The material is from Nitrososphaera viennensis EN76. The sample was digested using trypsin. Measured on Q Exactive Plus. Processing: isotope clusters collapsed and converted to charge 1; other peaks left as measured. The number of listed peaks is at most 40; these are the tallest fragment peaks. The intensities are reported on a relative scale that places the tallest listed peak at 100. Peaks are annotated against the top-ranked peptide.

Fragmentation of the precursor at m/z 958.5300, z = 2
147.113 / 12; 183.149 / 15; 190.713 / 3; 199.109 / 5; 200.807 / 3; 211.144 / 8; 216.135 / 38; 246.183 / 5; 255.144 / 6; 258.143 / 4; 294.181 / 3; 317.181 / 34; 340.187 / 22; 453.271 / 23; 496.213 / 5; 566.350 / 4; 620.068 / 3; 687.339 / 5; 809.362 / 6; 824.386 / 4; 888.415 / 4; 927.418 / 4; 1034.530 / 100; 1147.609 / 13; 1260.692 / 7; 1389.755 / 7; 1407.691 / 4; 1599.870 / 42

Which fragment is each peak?
y1+ +K (147.11); y2+ +V (246.18); y5+ +DYY (687.34); y6+ +H (824.39); y8+ +PL (1034.53); y9+ +I (1147.61); y10+ +I (1260.69); y11+ +E (1389.76); y13+ +PI (1599.87); b2+ +SK (216.14); b3+ +T (317.18); b2-NH3+ (199.11); internal PI-CO (183.15); internal PI (211.14); internal PIE (340.19); internal PIEI (453.27)

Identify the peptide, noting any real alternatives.
SKTPIEIIPLHDYYVK (0.99)

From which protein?
Valine--tRNA ligase (valS, A0A060HM95), residues 350 to 365.